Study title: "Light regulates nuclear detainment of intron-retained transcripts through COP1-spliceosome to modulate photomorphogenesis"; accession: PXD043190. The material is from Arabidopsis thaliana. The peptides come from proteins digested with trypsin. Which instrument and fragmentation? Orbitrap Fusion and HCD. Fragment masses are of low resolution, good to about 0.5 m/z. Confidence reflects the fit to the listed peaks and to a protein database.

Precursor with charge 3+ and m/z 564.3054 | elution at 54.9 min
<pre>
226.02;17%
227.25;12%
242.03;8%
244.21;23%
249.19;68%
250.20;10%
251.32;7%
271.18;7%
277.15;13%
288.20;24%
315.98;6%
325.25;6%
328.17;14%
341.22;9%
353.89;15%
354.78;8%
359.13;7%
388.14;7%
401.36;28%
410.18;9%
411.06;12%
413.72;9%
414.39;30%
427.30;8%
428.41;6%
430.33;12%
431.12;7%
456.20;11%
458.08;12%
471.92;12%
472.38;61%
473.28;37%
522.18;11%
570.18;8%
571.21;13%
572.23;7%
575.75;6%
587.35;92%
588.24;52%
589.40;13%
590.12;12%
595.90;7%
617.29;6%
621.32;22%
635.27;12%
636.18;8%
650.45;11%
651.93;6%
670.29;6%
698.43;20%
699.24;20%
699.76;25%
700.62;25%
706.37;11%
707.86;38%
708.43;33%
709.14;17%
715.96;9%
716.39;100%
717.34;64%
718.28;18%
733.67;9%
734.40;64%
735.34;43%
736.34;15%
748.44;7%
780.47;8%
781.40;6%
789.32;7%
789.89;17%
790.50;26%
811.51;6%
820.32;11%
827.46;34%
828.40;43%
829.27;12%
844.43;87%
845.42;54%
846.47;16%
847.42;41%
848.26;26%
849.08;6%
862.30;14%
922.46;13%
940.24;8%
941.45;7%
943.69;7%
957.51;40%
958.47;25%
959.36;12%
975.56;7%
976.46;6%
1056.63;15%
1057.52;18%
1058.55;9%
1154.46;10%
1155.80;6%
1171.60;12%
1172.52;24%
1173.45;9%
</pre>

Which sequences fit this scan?
LYDKDVLQEDAILR, confident

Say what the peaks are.
a2 at 249.19, y2-NH3 at 271.18, b2 at 277.15, y2 at 288.20, y3 at 401.36, y4 at 472.38, y5 at 587.35, b5-H2O at 617.29, b5 at 635.27, y11^2 at 650.45, a6 at 706.37, y12^2 at 707.86, y6 at 716.39, b6 at 734.40, y13^2 at 789.89, y7 at 844.43, y7 isotope at 845.42, b7 at 847.42, b7 isotope at 848.26, y8 at 957.51, y8 isotope at 958.47, b8 at 975.56, y9 at 1056.63, y10 at 1171.60

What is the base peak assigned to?
It is y6 at m/z 716.39: the last 6 residues (EDAILR), charge 1+.

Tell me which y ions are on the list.
y2, y3, y4, y5, y6, y7, y8, y9, y10, y11, y12 and y13.

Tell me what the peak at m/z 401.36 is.
The peak at m/z 401.36 is y3: the last 3 residues (ILR), charge 1+.

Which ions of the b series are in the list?
b2, b5, b6, b7 and b8.